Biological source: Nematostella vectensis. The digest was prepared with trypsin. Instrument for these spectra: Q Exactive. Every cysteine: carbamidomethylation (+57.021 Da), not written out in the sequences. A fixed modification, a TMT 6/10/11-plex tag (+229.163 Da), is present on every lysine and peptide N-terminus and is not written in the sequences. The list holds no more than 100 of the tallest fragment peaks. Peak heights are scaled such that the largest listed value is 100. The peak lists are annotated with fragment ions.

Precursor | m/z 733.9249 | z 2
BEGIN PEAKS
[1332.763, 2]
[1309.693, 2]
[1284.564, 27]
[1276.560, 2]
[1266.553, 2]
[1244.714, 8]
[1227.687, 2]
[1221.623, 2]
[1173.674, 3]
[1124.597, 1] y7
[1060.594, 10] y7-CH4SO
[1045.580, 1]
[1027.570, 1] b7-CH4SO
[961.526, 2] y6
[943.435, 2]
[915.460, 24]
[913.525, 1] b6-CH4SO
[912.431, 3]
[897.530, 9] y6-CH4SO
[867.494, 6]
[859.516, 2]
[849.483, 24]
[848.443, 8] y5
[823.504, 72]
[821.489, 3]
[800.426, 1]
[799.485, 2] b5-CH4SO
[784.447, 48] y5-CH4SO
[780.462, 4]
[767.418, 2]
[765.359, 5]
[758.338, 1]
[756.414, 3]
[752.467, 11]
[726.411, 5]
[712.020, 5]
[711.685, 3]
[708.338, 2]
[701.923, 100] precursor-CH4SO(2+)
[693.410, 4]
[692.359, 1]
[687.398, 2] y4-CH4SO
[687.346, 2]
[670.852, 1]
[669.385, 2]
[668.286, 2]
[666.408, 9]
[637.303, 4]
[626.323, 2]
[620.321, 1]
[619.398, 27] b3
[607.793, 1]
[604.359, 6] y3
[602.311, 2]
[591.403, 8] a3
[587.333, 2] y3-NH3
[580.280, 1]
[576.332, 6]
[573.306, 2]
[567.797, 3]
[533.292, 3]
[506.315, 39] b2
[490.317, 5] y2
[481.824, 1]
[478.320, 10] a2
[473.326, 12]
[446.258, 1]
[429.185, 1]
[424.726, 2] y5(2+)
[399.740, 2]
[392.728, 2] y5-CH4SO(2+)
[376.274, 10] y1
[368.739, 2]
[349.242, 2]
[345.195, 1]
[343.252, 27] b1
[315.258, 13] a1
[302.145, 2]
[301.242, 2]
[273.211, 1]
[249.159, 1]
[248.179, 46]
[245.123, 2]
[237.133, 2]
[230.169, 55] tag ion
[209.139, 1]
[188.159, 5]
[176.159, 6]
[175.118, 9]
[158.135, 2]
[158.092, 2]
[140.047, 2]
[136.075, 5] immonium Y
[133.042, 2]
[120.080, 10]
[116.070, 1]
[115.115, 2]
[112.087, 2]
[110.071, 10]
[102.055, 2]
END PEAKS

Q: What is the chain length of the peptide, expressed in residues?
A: Length: 8 residues.

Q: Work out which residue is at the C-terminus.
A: Lysine, symbol K.

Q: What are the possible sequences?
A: LYLPM(ox)NNK (confident)

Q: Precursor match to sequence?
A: Expected m/z 733.9257; deviation -1.1 ppm.

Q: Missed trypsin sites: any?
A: None present.

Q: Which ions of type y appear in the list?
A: y1, y2, y3, y5, y6 and y7.

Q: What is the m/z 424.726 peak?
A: m/z 424.726 corresponds to y5(2+), i.e. the last 5 residues (PMNNK), charge 2+.